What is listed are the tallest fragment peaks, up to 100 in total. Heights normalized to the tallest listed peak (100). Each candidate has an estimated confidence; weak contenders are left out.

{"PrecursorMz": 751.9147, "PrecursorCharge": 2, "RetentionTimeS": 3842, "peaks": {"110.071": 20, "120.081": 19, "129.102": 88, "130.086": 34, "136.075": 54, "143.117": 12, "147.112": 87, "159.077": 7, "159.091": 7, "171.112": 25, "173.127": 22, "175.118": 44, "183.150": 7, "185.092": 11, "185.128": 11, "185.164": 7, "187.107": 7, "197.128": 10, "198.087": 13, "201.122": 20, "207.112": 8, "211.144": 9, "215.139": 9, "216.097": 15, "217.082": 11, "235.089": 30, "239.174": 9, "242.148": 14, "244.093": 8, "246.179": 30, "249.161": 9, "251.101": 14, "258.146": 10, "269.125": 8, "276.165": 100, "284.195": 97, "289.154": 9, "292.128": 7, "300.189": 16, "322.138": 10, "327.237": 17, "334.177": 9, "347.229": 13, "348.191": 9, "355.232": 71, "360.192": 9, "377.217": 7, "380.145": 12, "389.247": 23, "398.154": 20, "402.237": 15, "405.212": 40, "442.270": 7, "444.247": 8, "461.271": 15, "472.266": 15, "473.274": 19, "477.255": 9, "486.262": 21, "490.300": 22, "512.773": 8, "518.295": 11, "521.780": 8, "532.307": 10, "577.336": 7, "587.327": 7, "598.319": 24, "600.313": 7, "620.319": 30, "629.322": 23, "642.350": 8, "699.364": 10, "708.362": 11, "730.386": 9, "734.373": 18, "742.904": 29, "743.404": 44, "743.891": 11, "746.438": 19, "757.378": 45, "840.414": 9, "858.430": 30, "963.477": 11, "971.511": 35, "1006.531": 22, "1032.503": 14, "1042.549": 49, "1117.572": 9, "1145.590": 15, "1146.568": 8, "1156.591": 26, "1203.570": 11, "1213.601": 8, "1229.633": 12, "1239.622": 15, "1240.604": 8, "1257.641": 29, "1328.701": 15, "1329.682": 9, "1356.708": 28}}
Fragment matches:
147.112  y1 +K
246.179  y2 +V
347.229  y3 +T
461.271  y4 +N
532.307  y5 +A
746.438  y7 +TL
587.327  y11 2+
201.122  b2 +SL
486.262  b4 +ER
642.350  b6 +GV
757.378  b7 +D
858.430  b8 +T
971.511  b9 +L
1042.549  b10 +A
521.780  b10 2+
1156.591  b11 +N
1257.641  b12 +T
629.322  b12 2+
1356.708  b13 +V
129.102  y1-H2O
130.086  y1-NH3
444.247  y4-NH3
840.414  b8-H2O
477.255  b9-H2O 2+
512.773  b10-H2O 2+
1239.622  b12-H2O
1240.604  b12-NH3
620.319  b12-H2O 2+
173.127  a2
742.904  precursor-H2O 2+
743.404  precursor-NH3 2+
Ranked matches: {"SLERGVDTLANTVK": 0.99}
Calculated mass: 1501.8100 Da
Precursor mass error: +3.2 ppm
Explained intensity: 41%
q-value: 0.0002
Measured neutral mass: 1501.815 Da
Order not shown by the fragments: S1-L2, G5-V6

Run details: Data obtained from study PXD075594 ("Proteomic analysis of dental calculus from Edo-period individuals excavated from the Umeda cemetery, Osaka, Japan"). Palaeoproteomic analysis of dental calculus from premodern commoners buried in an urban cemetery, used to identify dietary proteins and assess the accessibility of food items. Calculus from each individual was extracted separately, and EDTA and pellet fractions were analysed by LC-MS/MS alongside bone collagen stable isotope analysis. Recorded for this sample: organism: Homo sapiens; material: dental calculus (archaeological). Proteolysis: trypsin. Instrument: Q Exactive Plus, HCD.